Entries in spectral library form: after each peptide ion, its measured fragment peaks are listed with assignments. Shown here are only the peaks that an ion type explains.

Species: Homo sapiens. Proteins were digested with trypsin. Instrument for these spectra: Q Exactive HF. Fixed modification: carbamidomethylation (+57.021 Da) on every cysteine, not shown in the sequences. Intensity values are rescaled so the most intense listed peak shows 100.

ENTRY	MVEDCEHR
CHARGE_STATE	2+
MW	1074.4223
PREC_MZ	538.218
         m/z           RA   annotation
     110.071           18       imm(H)
     175.119           23           y1
     203.121          100           a2
     231.117           20           b2
     301.129            3         y4++
     312.178           17           y2
     358.643            3         y5++
     414.158           12     y6-H2O++
     423.165            8         y6++
     441.219            4           y3
     472.701            6         y7++
     601.250           23           y4
     716.277           28           y5
     845.320           75           y6
     944.387           23           y7
Est. probability: 99%